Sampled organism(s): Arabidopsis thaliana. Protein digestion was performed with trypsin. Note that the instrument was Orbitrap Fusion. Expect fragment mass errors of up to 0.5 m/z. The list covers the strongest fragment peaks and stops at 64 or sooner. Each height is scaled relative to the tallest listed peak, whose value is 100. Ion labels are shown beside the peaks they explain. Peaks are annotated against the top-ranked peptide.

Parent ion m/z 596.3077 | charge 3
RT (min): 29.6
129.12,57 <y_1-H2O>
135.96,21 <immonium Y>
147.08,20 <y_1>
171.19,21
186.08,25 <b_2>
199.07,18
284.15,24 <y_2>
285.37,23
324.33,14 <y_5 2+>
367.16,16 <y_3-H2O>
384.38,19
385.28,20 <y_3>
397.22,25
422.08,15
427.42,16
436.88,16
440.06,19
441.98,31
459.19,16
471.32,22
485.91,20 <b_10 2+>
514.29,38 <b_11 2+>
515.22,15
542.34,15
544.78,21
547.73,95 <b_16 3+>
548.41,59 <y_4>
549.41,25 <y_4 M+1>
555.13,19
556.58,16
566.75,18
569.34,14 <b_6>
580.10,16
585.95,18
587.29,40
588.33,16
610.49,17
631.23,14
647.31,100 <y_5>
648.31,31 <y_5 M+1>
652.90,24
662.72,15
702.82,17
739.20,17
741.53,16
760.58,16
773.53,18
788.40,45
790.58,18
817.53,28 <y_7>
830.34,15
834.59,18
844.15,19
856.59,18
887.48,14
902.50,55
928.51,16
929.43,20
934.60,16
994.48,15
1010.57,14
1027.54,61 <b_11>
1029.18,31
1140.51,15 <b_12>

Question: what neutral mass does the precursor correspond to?
Neutral mass = 3 × (m/z − 1.00728) = 1785.901 Da.

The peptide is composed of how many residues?
The peptide is 17 residues long.

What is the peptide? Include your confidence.
GKGQVVDGDNGIVYTHK (confidence 99%)